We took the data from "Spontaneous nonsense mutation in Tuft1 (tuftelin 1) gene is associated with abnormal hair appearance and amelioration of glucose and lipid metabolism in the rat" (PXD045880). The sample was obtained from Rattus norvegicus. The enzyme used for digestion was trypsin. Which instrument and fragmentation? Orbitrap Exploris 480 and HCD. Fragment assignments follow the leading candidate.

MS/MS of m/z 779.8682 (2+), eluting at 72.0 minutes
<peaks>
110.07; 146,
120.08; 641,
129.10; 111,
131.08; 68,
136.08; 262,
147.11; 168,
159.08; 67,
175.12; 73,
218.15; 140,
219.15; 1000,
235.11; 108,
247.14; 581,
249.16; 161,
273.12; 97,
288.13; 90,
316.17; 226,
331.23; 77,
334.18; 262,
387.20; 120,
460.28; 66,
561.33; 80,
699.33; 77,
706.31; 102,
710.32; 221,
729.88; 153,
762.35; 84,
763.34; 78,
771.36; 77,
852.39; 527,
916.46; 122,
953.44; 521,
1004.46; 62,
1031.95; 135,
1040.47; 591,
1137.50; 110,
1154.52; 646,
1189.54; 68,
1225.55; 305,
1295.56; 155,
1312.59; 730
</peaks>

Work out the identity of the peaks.
147.11 y1+, 218.15 y2+, 331.23 y3+, 460.28 y4+, 710.32 y6+, 852.39 y8+, 953.44 y9+, 1040.47 y10+, 1154.52 y11+, 1225.55 y12+, 1312.59 y13+, 247.14 b2+, 334.18 b3+, 129.10 y1-H2O+, 1295.56 y13-NH3+, 316.17 b3-H2O+, 387.20 b4-H2O+, 219.15 a2+, 131.08 int. SA-CO, 159.08 int. SA, 235.11 int. FS, 273.12 int. SAN, 120.08 imm F

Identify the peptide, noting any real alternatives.
  VFSANSTAAC[+45.9877]TELAK (0.99)

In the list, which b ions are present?
b2 and b3.

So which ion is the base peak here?
m/z 219.15 is labelled a2+, which refers to the first 2 residues (VF), charge 1+, minus CO.